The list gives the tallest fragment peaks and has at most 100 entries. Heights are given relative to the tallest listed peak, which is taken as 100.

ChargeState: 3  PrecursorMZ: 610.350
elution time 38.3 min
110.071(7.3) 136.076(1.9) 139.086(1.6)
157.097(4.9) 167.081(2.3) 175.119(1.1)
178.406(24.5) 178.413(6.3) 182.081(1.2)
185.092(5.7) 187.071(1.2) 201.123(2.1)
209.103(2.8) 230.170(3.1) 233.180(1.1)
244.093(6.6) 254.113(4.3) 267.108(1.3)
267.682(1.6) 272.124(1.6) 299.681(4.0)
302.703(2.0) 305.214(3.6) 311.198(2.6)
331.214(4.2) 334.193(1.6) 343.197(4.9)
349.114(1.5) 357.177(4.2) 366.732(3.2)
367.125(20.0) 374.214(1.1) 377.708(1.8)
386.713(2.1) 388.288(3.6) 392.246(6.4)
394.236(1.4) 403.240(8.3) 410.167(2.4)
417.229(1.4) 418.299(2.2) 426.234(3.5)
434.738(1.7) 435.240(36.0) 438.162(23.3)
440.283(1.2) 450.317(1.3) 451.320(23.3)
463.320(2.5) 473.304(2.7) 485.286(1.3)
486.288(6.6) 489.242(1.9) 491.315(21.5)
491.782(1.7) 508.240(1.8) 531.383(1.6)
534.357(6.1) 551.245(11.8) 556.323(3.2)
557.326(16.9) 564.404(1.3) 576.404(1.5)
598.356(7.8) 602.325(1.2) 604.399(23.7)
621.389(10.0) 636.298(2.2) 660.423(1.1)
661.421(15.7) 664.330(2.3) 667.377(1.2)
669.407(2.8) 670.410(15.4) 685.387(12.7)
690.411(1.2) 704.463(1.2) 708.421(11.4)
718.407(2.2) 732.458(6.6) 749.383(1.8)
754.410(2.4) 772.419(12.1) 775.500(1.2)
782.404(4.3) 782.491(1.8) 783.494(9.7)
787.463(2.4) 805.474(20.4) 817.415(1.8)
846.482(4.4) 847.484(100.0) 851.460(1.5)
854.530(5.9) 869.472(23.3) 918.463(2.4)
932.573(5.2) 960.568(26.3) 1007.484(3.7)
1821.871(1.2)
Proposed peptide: [+304.2071]-SVLGADLPSSM[+15.9949]K[+304.2071]
Posterior probability: 99%
Not ruled out: none found
Molecular formula: C67[13C]14H139N15[15N]4O25S
Calculated monoisotopic mass: 1828.0261 Da
Cleavages seen: 11 of 11
Protein: Treacle protein (TCOF1, Q13428)
Observed mass: 1828.028 Da
Cleavage: one end was not made by the enzyme
Residues the ladder does not order: none
Marked peaks: PS-CO internal 157.10; PS-H2O internal 167.08; PS internal 185.09; AD internal 187.07; GAD internal 244.09; PSS-H2O internal 254.11; y2-CH4SO(2+) 267.68; PSS internal 272.12; y2(2+) 299.68; tag ion 305.21; y3-CH4SO(2+) 311.20; y3-H2O(2+) 334.19; y3(2+) 343.20; LGAD internal 357.18; y4-H2O(2+) 377.71; y4(2+) 386.71; b1 392.25; y5-CH4SO(2+) 403.24; y5-H2O(2+) 426.23; y5(2+) 435.24; y1 451.32; a2 463.32; b2-H2O 473.30; b2 491.32; y6(2+) 491.78; y2-CH4SO 534.36; a3 576.40; y2 598.36; b3 604.40; y3-CH4SO 621.39; b4 661.42; y3-H2O 667.38; y3 685.39; a5 704.46; y4-CH4SO 708.42; b5 732.46; y4-H2O 754.41; y4 772.42; y5-CH4SO 805.47; b6 847.48; y5-H2O 851.46; y5 869.47; a7 932.57; b7 960.57

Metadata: Organism of origin: Homo sapiens. Sample conditions: strain: HCT116; material: cell lysate; extract: soluble fraction after 48-58 °C heat gradient; multiplexed treatments: water control, O-acetyl-ADP-ribose, ADP-ribose, nicotinamide, NAD, AMP (1 mM each). Protein cleavage by trypsin. Run on Orbitrap Fusion Lumos, fragmented with HCD.